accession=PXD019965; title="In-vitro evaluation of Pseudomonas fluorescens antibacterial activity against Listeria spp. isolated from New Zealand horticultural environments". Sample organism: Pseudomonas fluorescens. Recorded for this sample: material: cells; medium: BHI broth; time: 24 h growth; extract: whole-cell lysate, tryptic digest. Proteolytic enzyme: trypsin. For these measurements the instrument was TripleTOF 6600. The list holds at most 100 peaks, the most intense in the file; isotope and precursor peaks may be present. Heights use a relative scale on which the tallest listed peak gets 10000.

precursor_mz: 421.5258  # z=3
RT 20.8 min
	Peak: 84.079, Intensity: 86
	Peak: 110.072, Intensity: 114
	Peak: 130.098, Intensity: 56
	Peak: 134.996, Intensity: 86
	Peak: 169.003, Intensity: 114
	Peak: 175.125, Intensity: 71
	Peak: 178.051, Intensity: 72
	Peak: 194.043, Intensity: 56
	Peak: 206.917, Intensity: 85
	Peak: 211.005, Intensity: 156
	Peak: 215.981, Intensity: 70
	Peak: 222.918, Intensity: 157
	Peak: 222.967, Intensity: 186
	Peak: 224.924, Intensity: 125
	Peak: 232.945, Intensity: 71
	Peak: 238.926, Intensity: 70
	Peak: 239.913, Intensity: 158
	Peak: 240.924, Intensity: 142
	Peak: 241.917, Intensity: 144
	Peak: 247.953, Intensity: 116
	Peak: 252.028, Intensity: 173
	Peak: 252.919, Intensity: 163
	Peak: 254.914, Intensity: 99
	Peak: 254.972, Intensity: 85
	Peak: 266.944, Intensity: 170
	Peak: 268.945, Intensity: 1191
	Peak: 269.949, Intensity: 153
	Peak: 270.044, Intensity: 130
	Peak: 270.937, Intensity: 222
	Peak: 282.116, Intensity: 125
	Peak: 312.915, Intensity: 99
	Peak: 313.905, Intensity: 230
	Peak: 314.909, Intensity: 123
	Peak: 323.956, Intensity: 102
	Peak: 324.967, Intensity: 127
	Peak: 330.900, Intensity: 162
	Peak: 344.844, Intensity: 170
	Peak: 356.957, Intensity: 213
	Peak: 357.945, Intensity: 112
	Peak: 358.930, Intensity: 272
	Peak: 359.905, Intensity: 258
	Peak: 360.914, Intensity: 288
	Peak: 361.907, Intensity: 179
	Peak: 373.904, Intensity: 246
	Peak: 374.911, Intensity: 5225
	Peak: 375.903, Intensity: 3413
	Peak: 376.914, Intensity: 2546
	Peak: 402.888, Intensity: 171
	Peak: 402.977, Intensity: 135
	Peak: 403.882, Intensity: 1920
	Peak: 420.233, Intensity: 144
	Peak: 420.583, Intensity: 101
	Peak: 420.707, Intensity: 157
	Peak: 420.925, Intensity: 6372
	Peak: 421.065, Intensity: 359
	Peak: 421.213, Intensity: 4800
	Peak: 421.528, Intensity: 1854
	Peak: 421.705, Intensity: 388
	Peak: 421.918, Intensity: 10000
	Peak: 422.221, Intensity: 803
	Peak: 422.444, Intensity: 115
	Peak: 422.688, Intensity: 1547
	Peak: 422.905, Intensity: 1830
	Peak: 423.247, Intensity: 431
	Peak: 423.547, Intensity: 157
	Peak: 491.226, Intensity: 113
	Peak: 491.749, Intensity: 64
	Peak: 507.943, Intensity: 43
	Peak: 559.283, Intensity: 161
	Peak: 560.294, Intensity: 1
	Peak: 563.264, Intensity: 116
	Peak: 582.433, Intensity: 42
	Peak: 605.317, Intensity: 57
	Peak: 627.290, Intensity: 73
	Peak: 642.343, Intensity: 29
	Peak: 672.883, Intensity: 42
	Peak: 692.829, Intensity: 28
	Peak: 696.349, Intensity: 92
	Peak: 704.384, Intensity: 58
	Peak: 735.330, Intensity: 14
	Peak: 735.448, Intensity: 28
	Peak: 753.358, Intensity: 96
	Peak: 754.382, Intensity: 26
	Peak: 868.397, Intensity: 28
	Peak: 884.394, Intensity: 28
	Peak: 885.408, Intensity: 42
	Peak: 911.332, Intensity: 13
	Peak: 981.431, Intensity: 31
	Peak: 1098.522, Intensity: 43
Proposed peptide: GSHPMGHETGPR [0.90]
Formula: C51H79N19O17S
Monoisotopic mass: 1261.5622 Da
Error: -5.2 ppm
Backbone bonds with an ion: 5 of 11
Measured neutral mass: 1261.556 Da
Stretches of unproven order: G1-H3, E8-R12
What each peak is:
y5	559.28
y6	696.35
y7	753.36
y8	884.39
y9	981.43
y9^2+	491.23
b3	282.12
p^3+	421.53
immonium H	110.07